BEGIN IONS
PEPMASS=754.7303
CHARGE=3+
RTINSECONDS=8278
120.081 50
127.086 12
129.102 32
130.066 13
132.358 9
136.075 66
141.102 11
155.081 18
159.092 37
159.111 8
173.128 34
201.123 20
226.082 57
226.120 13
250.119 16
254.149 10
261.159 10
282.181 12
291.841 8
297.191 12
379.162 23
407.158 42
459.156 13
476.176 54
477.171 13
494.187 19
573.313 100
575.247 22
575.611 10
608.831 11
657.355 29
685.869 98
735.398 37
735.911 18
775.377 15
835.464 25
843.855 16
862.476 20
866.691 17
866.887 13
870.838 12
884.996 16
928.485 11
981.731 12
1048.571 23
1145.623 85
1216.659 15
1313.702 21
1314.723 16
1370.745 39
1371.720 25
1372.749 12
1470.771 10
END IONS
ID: [Acetyl]-SNYSVSLVGPAPWGFRLQGGK, almost certain, 99%
Calculated mass: 2261.1593 Da; Error: +4.3 ppm; Backbone bonds with an ion: 11 of 20; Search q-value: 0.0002; Protein: PDZ and LIM domain protein 5 (PDLIM5, Q96HC4); Residues: 2-22; Species: Homo sapiens; Order not fixed by the main ion series: S1-Y3, S6-L7, G14-Q18, G19-K21
What each peak is:
| m/z | ion |
|---|---|
| 261.159 | y3 |
| 862.476 | y8 |
| 1048.571 | y9 |
| 1145.623 | y10 |
| 573.313 | y10(2+) |
| 1216.659 | y11 |
| 608.831 | y11(2+) |
| 1313.702 | y12 |
| 657.355 | y12(2+) |
| 1370.745 | y13 |
| 685.869 | y13(2+) |
| 735.398 | y14(2+) |
| 835.464 | y16(2+) |
| 884.996 | y17(2+) |
| 407.158 | b3 |
| 494.187 | b4 |
| 129.102 | y1-18 |
| 226.082 | b2-18 |
| 476.176 | b4-18 |
| 477.171 | b4-17 |
| 575.247 | b5-18 |
| 775.377 | b7-18 |
| 928.485 | b17-18(2+) |
| 379.162 | a3 |
| 127.086 | internal GP-28 |
| 155.081 | internal GP |
| 173.128 | internal SL-28 |
| 201.123 | internal SL |
| 226.120 | internal GPA |
| 254.149 | internal VGP |
| 120.081 | imm F |
| 136.075 | imm Y |
| 159.092 | imm W |

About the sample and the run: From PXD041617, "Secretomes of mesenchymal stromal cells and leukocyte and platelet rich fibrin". Organism(s): Homo sapiens. Recorded for this sample: material: L-PRF conditioned medium; extract: conditioned medium, 3 kDa ultrafiltration. The peptides result from digestion with trypsin. Note that the data were acquired on LTQ Orbitrap Elite with HCD fragmentation.